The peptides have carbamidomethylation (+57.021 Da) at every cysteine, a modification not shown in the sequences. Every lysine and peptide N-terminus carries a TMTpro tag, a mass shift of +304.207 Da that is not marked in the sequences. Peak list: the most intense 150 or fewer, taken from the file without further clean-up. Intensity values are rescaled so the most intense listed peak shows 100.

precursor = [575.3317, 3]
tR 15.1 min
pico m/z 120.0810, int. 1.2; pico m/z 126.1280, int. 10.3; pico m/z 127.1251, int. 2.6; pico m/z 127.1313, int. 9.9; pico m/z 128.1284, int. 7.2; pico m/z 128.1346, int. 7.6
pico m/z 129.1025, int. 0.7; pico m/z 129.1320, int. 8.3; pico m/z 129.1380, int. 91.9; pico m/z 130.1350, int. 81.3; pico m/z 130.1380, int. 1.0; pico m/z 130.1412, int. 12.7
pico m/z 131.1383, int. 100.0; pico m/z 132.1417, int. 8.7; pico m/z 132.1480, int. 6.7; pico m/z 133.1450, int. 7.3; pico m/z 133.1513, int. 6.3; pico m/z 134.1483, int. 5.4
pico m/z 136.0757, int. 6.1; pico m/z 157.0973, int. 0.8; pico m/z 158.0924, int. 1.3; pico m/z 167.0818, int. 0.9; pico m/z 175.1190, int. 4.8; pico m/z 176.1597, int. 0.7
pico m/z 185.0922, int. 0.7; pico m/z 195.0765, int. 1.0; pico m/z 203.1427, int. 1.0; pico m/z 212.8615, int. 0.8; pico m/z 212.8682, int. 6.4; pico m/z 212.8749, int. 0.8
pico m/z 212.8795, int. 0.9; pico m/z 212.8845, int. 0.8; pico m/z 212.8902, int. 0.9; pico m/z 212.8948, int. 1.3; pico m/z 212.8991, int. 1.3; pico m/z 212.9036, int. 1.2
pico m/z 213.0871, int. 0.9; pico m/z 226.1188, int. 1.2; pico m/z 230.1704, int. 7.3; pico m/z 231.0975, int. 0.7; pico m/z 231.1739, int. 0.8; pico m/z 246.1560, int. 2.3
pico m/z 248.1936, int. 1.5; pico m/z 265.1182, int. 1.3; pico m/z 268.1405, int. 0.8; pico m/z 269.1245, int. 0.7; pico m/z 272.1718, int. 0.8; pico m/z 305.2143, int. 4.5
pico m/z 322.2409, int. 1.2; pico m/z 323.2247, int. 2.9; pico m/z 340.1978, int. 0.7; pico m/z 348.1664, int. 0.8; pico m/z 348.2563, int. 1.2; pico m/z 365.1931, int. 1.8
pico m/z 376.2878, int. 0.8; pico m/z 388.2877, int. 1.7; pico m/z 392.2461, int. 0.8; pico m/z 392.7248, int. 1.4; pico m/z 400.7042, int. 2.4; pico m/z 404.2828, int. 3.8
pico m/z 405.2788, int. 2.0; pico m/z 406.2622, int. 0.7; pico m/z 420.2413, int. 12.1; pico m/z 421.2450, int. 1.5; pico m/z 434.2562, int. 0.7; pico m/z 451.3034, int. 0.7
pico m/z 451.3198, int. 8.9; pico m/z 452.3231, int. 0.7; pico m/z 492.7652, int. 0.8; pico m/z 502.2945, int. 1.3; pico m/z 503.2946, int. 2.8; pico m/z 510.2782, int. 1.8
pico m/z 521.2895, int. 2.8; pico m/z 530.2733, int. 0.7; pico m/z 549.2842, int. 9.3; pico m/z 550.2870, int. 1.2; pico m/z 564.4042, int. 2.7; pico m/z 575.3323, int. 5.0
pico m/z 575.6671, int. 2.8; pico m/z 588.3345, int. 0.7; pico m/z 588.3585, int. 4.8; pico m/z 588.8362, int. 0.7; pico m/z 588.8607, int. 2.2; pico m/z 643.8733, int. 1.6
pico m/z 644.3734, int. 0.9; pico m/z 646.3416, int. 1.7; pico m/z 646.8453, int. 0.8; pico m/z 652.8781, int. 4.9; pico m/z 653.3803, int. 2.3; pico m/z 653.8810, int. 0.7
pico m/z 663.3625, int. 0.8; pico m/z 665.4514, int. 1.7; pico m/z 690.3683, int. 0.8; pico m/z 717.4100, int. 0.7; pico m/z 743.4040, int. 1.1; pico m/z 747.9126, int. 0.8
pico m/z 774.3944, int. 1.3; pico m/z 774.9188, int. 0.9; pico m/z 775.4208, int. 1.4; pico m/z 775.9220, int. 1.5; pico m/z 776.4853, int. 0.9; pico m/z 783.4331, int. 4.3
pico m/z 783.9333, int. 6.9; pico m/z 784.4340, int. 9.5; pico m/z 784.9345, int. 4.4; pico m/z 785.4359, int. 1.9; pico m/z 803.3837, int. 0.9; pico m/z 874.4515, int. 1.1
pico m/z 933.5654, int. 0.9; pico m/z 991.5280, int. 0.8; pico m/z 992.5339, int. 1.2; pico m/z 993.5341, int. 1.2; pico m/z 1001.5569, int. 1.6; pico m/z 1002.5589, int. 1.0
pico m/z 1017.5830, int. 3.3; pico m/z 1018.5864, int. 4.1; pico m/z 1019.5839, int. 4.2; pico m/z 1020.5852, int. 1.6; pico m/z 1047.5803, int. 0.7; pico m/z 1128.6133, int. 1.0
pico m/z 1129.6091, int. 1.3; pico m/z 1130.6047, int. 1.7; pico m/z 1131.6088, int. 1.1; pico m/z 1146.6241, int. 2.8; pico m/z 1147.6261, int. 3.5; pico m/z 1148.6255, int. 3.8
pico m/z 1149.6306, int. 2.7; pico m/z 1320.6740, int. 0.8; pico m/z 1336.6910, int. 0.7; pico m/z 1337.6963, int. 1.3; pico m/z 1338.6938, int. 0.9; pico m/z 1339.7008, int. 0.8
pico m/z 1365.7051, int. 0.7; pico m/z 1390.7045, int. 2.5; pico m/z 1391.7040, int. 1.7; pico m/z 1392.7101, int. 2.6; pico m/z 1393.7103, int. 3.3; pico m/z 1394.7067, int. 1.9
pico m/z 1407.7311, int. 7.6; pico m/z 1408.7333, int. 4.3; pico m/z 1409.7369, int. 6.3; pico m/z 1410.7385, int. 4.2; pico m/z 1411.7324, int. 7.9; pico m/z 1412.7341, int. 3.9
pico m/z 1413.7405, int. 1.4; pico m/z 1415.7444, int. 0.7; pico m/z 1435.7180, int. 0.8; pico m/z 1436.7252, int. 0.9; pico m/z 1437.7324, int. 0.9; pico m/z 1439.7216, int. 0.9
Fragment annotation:
- y1 +K, 451.32
- y2 +L, 564.40
- y3 +T, 665.45
- y7++, 588.36
- y8++ +E, 652.88
- b1 +D, 420.24
- b2 +E, 549.28
- b3 +P, 646.34
- b4 +Q, 774.39
- b6++ +RE, 530.27
- y4-H2O, 776.49
- y5-NH3, 933.57
- y8-H2O++, 643.87
- a1, 392.25
- a2, 521.29
- prec+++, 575.33
- tag ion, 305.21
- tag reporter, 126.13
- tag reporter, 127.13
- tag reporter, 127.13
- tag reporter, 128.13
- tag reporter, 128.13
- tag reporter, 129.13
- tag reporter, 129.14
- tag reporter, 130.14
- tag reporter, 130.14
- tag reporter, 130.14
- tag reporter, 131.14
- tag reporter, 132.14
- tag reporter, 132.15
- tag reporter, 133.15
- tag reporter, 133.15
- tag reporter, 134.15
- b1 13C, 421.25
- y1 13C, 452.32
- b2 13C, 550.29
- prec+++ 13C, 575.67
- y7++ 13C, 588.86
- y8-H2O++ 13C, 644.37
- y8++ 13C, 653.38
- y8++ 13C2, 653.88
Possible identities:
* DEPQRETLK, 0.99
PTMs: only the fixed ones | Calculated mass: 1722.9761 Da | Explained intensity: 67% | Cleavages seen: 7 of 8

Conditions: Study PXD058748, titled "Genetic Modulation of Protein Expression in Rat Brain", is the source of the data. The analysed material came from Rattus norvegicus. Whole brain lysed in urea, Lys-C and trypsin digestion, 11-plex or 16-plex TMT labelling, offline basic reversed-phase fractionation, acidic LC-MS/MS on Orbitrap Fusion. Conditions of this sample: material: whole brain. The proteins underwent trypsin digestion. Fragment spectra were generated by HCD and measured on Orbitrap Fusion.